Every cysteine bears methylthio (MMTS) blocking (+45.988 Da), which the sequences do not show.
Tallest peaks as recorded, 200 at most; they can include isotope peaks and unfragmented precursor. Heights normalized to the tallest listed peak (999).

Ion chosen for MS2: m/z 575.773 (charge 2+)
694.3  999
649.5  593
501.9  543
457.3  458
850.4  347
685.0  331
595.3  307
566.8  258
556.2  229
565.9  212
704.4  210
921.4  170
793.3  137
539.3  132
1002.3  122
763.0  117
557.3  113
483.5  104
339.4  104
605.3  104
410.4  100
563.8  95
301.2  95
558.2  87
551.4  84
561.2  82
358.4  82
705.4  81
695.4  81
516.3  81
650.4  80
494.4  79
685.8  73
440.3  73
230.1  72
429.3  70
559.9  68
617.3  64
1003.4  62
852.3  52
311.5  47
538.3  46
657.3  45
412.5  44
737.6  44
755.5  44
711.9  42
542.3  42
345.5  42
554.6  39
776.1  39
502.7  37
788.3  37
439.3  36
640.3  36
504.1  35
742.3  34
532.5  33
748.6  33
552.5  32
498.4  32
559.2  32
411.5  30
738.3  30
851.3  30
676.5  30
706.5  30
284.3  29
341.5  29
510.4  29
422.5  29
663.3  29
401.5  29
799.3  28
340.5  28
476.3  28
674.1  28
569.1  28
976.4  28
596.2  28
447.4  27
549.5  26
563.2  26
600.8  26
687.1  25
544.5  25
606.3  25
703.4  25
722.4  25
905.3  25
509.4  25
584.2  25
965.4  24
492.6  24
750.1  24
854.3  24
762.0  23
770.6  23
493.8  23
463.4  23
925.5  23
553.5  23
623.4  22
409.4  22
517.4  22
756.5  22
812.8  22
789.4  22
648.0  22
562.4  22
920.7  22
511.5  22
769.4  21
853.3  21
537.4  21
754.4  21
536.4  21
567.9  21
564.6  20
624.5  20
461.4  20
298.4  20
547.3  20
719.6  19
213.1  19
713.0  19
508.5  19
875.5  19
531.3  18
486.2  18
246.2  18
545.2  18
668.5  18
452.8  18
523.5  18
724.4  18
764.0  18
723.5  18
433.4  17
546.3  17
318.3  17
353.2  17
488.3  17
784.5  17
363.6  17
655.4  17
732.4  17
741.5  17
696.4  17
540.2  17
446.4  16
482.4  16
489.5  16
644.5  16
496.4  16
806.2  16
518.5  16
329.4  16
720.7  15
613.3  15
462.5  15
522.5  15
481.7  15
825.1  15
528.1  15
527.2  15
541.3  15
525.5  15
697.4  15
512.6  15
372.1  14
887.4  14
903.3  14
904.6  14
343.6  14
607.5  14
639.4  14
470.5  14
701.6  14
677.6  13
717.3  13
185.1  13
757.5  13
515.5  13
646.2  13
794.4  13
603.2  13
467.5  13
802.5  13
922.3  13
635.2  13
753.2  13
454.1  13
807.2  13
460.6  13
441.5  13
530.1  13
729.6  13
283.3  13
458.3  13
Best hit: NDAGVVTCVAR
Estimated confidence: firm
Close rivals: none found
Modifications: only the fixed ones; Calculated monoisotopic mass: 1149.5271 Da; Explained intensity: 34%; Cleavages seen: 8 of 10; Organism: Bemisia tabaci; Neutral mass: 1149.531 Da
Peak assignments:
| m/z | ion |
|---|---|
| 694.3 | y6 |
| 457.3 | b5 |
| 850.4 | y8 |
| 595.3 | y5 |
| 566.8 | prec-18(2+) |
| 556.2 | b6 |
| 921.4 | y9 |
| 793.3 | y7 |
| 539.3 | b6-17 |
| 557.3 | b6 M+1 |
| 301.2 | b3 |
| 695.4 | y6 M+1 |
| 230.1 | b2 |
| 657.3 | b7 |
| 640.3 | b7-17 |
| 851.3 | y8 M+1 |
| 976.4 | b10 |
| 596.2 | y5 M+1 |
| 905.3 | b9 |
| 540.2 | b6-17 M+1 |
| 794.4 | y7 M+1 |
| 922.3 | y9 M+1 |
| 458.3 | b5 M+1 |

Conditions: Taxon: Bemisia tabaci. Conditions of this sample: material: whole adult insects; medium: cotton seedlings. Cleavage enzyme: trypsin. Source instrument: LTQ Orbitrap Velos. Fragment tolerance: 0.5 m/z.